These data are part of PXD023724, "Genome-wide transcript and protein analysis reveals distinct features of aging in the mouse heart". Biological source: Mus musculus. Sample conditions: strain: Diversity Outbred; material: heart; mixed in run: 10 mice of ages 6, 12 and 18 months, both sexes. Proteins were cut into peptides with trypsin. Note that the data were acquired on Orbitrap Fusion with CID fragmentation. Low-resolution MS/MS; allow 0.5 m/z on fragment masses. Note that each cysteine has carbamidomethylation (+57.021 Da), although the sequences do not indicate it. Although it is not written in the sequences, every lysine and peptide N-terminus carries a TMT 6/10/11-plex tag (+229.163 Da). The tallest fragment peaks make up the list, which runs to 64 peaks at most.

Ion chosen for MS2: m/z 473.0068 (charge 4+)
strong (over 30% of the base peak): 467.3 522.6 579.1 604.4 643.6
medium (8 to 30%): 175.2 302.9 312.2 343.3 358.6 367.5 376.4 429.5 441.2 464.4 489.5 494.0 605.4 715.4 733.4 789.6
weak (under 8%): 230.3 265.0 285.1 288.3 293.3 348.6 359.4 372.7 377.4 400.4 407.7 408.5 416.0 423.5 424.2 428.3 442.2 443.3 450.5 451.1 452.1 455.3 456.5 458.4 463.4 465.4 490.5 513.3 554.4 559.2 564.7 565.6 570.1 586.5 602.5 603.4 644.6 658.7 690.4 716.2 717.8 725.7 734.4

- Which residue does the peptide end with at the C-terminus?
  That is arginine (R).

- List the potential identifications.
  RSTGLIEGLEYEHR - near certain

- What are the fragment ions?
  - b(8)^2+, 522.6
- b(10)^2+, 643.6
- b(9)^2+, 579.1
- y(4), 604.4
- y(2), 312.2
- b(7)^2+, 494.0
- y(3), 441.2
- y(4)^2+, 302.9
- y(5), 733.4
- y(5)-H2O, 715.4
- y(4) M+1, 605.4
- b(6)^2+, 429.5
- b(12)^2+, 789.6
- y(1), 175.2
- y(5) M+1, 734.4
- b(2)-H2O, 455.3
- y(3) M+1, 442.2
- y(5)-H2O M+1, 716.2